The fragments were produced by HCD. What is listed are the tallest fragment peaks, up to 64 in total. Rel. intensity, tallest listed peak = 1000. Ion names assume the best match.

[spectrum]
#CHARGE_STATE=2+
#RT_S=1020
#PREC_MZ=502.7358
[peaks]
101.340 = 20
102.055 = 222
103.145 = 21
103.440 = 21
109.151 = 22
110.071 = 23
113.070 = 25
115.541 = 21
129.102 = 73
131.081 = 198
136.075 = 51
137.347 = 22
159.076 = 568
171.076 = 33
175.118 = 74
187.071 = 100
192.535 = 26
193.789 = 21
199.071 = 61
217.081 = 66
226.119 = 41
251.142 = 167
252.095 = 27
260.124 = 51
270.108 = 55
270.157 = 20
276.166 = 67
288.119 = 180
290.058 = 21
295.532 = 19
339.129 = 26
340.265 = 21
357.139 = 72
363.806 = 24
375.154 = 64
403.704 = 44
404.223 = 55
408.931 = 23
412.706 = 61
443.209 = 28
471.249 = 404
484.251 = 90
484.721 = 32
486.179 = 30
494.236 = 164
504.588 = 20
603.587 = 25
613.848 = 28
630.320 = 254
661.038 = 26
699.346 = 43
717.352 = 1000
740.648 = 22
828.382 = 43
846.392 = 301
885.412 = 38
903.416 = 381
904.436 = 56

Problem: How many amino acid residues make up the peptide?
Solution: It contains 9 residues.

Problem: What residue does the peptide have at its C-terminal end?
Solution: Arginine, symbol R.

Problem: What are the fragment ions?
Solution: y(1)+ at 175.118, y(2)+ at 276.166, y(3)+ at 404.223, y(4)++ at 251.142, y(5)+ at 630.320, y(6)+ at 717.352, y(7)+ at 846.392, y(8)+ at 903.416, b(2)+ at 159.076, b(3)+ at 288.119, b(4)+ at 375.154, y(4)-NH3+ at 484.251, y(6)-H2O+ at 699.346, y(7)-H2O+ at 828.382, y(8)-H2O+ at 885.412, y(8)-H2O++ at 443.209, b(3)-H2O+ at 270.108, b(4)-H2O+ at 357.139, b(5)-H2O+ at 486.179, a(2)+ at 131.081, a(3)+ at 260.124, int(GE) at 187.071, int(ES-H2O) at 199.071, int(ES) at 217.081, int(PQ) at 226.119, immonium E at 102.055

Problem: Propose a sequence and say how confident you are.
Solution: TGESEPQTR (secure)

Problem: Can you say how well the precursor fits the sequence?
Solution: That is an error of 0.0 ppm, since the calculated m/z is 502.7358.

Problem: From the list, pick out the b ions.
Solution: b2, b3 and b4.